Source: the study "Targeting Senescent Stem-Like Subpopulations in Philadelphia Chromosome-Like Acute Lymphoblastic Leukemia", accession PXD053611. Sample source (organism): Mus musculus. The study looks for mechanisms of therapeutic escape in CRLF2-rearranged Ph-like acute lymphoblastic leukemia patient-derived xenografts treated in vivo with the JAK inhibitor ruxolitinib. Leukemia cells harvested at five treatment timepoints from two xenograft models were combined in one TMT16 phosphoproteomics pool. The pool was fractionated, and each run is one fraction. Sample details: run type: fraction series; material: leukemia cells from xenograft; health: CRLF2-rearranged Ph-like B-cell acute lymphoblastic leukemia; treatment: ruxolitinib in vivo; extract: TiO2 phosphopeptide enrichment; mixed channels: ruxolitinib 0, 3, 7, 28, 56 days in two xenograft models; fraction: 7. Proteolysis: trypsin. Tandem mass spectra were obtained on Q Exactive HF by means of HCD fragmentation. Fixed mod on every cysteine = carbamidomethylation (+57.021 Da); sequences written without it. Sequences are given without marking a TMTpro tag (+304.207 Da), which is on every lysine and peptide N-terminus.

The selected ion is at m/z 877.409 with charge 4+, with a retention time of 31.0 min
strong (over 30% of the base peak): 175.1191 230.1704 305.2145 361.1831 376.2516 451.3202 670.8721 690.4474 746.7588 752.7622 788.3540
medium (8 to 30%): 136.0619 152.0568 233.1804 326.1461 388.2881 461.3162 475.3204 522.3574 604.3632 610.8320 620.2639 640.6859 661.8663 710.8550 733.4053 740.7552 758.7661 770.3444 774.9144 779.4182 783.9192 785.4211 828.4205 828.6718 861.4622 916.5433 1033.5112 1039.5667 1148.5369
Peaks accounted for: {"175.12": "y1", "361.18": "y3", "620.26": "y6", "788.35": "y8", "610.83": "y9^2", "376.25": "b1", "475.32": "b2", "604.36": "b3", "733.41": "b4", "861.46": "b5", "1033.51": "b7", "1148.54": "b8", "770.34": "y8-H2O", "305.21": "tag ion"}
Proposed peptide: AVEEQGDDQDS(ph)EKS(ph)KPAGSDGER
Assignment confidence: firm
Mods: phosphorylation on S11 and phosphorylation on S14 | Calculated monoisotopic mass: 3505.6069 Da